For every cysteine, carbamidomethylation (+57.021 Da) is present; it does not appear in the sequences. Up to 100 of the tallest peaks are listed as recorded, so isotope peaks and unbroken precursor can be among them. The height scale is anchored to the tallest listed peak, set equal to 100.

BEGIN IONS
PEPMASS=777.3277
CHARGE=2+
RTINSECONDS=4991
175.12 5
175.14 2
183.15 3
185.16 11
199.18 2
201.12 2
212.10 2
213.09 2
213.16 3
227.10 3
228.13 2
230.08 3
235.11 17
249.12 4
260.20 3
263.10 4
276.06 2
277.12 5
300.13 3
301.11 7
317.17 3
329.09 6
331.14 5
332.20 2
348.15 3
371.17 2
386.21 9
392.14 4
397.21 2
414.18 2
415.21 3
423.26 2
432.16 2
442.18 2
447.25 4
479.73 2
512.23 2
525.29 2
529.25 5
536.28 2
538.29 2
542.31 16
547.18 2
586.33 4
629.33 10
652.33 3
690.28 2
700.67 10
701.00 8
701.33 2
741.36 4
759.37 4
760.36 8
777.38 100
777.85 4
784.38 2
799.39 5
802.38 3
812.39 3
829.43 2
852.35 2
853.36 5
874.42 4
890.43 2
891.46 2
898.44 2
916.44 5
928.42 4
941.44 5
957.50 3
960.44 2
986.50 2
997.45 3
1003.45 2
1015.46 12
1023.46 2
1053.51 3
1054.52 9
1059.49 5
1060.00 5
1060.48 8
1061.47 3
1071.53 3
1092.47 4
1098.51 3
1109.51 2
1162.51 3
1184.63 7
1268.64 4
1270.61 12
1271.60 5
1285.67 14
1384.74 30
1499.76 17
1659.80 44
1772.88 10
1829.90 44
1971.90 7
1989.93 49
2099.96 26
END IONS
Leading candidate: DFEM(+15.99)SEFNDYIK
Confidence in the match: good, 90%
Competing matches: nothing close
Modified residues: oxidation on M4 | Monoisotopic mass: 1552.6392 Da | Precursor error: +1.1 ppm | Explained intensity: 8% | Backbone bonds with an ion: 8 of 11 | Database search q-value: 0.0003 | Protein: Uncharacterized protein (g.22117, A0A1B6EJT4) | Residues the ladder does not order: D1-F2, S5-E6, I11-K12
Annotated peaks: {"235.11": "a2", "260.20": "y2", "263.10": "b2", "392.14": "b3", "423.26": "y3", "538.29": "y4", "652.33": "y5", "799.39": "y6", "1015.46": "y8", "1098.51": "y9-64", "1162.51": "y9"}
Probably mixed in: LVQCGLCDVTILEATDRPGGR, 3+, precursor 777.39. Ions: y1 175.12, b2 213.16, y4 386.21, y5 542.31, y11 1184.63, y13 1384.74, y15 1659.80, y16 1772.88, y17 1829.90

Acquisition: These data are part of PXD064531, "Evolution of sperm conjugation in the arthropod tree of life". Recorded for this sample: organism: Cuerna striata; material: spermatostyles (pooled from several males); extract: SDS-PAGE gel slice, in-gel tryptic digest; fraction: gel slice 4. The peptides come from proteins digested with trypsin. Instrument for these spectra: Orbitrap Fusion Lumos.